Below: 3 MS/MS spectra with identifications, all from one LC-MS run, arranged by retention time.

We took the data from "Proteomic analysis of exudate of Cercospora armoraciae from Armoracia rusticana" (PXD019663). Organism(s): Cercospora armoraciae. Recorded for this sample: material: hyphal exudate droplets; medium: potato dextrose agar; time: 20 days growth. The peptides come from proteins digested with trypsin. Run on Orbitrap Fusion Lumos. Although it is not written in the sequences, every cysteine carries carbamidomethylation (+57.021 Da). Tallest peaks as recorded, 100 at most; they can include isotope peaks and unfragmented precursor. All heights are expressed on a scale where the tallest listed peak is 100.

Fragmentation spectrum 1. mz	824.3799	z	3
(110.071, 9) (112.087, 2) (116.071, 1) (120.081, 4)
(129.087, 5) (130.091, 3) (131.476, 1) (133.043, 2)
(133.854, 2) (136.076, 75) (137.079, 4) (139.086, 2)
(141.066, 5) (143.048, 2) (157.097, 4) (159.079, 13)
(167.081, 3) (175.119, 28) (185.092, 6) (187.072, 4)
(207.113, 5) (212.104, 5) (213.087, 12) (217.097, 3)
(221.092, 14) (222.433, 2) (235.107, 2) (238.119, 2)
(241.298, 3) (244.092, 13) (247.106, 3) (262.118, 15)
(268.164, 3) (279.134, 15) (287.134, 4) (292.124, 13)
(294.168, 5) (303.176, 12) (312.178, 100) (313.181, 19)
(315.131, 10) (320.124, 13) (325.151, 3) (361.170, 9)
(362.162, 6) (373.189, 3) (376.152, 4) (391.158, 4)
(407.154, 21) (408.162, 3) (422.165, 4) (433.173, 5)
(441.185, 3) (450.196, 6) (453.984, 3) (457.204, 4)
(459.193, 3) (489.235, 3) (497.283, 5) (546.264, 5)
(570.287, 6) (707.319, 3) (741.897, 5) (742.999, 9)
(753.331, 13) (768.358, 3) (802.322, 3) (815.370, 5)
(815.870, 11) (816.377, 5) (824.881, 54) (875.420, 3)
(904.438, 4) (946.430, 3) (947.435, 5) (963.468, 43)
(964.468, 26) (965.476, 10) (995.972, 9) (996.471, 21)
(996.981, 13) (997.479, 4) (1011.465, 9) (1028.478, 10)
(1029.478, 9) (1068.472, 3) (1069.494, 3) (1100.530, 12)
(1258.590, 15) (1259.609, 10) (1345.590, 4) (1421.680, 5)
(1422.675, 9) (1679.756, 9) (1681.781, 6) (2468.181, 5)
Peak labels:
175.12 y1 +R
312.18 y2 +H
753.33 y5 +YYD
963.47 y7 +PI
1100.53 y8 +H
1258.59 y10 +GT
875.42 y14 2+
947.44 y16 2+ +SG
995.97 y17 2+ +P
187.07 b2 +DA
407.15 b4 +YG
294.17 y2-H2O
946.43 y7-NH3
159.08 a2
157.10 int(PS-CO)
167.08 int(PS-H2O)
185.09 int(PS)
207.11 int(AY-CO)
221.09 int(YG)
235.11 int(AY)
457.20 int(PSGTN)
570.29 int(PSGTNL)
110.07 Imm-H
112.09 Imm-R-NH3
136.08 Imm-Y
137.08 Imm-Y iso1
313.18 y2 iso1
408.16 b4 iso1
964.47 y7 iso1
965.48 y7 iso2
996.47 y17 2+ iso1
996.98 y17 2+ iso2
997.48 y17 2+ iso3
Putative IDs:
#1 DAYGAPSGTNLYGTHPIYYDHR selected as M+3 | 95%
Elemental formula: C111H154N30O35; Calculated mass: 2467.1193 Da

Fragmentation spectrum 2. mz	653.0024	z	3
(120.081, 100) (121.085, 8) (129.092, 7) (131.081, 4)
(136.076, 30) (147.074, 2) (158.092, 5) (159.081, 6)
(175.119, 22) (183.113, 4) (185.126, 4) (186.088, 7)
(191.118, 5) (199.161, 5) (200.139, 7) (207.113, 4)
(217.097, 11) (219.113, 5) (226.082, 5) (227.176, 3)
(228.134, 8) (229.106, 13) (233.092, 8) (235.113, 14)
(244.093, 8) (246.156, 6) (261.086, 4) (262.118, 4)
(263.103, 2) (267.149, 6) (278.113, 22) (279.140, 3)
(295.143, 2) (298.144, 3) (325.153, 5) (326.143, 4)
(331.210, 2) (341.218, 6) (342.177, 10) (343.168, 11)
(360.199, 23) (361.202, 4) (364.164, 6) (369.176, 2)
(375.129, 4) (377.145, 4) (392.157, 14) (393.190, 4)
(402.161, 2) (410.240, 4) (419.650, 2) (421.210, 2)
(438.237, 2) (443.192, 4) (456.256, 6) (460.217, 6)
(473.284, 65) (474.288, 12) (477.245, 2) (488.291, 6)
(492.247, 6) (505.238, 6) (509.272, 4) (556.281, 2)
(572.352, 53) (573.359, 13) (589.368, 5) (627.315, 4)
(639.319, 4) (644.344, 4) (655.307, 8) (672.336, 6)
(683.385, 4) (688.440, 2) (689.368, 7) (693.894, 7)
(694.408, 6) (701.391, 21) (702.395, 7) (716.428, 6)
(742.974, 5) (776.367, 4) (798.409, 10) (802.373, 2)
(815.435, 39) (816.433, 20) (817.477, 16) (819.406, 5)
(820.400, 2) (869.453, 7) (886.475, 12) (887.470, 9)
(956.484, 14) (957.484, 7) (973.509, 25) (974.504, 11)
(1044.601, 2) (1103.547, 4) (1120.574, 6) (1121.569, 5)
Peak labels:
175.12 y1 +R
246.16 y2 +A
360.20 y3 +N
473.28 y4 +I
572.35 y5 +V
701.39 y6 +E
815.44 y7 +N
886.48 y8 +A
973.51 y9 +S
1120.57 y10 +F
278.11 b2 +YN
392.16 b3 +N
505.24 b4 +L
689.37 b6 +LA
158.09 y1-NH3
456.26 y4-NH3
683.39 y6-H2O
798.41 y7-NH3
869.45 y8-NH3
956.48 y9-NH3
1103.55 y10-NH3
261.09 b2-NH3
375.13 b3-NH3
672.34 b6-NH3
819.41 b7-NH3
364.16 a3
477.25 a4
186.09 int(AN)
191.12 int(AF-CO)
200.14 int(NL-CO)
219.11 int(AF)
226.08 int(NE-H2O)
227.18 int(LL)
228.13 int(NL)
244.09 int(NE)
267.15 int(FF-CO)
295.14 int(FF)
341.22 int(NLL)
342.18 int(NNL)
402.16 int(SANE)
120.08 Imm-F
136.08 Imm-Y
121.09 Imm-F iso1
361.20 y3 iso1
474.29 y4 iso1
573.36 y5 iso1
702.40 y6 iso1
816.43 y7 iso1
957.48 y9-NH3 iso1
974.50 y9 iso1
1121.57 y10 iso1
Putative IDs:
#1 YNNLLAFFSANEVINAR selected as M+1 | 99%
Elemental formula: C89H134N24O26; Calculated mass: 1954.9901 Da

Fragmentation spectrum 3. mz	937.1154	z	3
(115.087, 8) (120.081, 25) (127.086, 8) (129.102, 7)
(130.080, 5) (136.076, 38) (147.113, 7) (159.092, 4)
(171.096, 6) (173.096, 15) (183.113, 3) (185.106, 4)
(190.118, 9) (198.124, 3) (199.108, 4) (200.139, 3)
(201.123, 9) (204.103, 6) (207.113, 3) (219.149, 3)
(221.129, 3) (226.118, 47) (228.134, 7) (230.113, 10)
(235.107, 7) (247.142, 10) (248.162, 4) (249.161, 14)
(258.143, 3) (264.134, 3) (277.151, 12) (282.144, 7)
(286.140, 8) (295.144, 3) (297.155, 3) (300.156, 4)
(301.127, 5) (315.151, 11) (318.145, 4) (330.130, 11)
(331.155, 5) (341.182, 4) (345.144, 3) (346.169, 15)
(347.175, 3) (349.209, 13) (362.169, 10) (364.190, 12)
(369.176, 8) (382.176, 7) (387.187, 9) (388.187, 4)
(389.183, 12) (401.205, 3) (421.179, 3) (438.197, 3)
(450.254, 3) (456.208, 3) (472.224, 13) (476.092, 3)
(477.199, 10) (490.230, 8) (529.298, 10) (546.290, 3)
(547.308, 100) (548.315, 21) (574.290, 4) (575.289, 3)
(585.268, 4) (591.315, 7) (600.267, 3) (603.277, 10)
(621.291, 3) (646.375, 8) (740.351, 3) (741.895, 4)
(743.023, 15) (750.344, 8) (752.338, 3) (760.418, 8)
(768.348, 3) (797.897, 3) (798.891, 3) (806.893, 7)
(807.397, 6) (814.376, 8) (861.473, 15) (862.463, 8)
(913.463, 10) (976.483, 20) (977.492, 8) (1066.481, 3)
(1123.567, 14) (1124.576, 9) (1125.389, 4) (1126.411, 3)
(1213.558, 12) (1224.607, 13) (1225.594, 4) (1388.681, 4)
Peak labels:
147.11 y1 +K
248.16 y2 +T
349.21 y3 +T
450.25 y4 +T
547.31 y5 +P
646.38 y6 +V
760.42 y7 +N
861.47 y8 +T
976.48 y9 +D
1123.57 y10 +F
1224.61 y11 +T
806.89 y14 2+ +PQY
286.14 b3 +N[+0.9840]GL
387.19 b4 +T
621.29 b6 +SF
768.35 b7 +F
129.10 y1-H2O
529.30 y5-H2O
797.90 y14-H2O 2+
369.18 b4-H2O
456.21 b5-H2O
603.28 b6-H2O
750.34 b7-H2O
258.14 a3
198.12 int(PQ-CO)
199.11 int(PT)
207.11 int(SF-CO)
219.15 int(FV-CO)
226.12 int(PQ)
235.11 int(SF)
247.14 int(FV)
282.14 int(PTT-H2O)
295.14 int(FF)
300.16 int(PTT)
330.13 int(VDD)
362.17 int(FVD)
382.18 int(SFF)
389.18 int(PQY)
401.21 int(PTTT)
477.20 int(FVDD)
490.23 int(PQYT)
120.08 Imm-F
136.08 Imm-Y
388.19 b4 iso1
548.32 y5 iso1
807.40 y14 2+ iso1
977.49 y9 iso1
1124.58 y10 iso1
Putative IDs:
#1 N[+0.9840]GLTSFFVDDVPQYTFDTNVPTTTK selected as M+1 | 90%
Elemental formula: C127H186N28O44; Calculated mass: 2807.3178 Da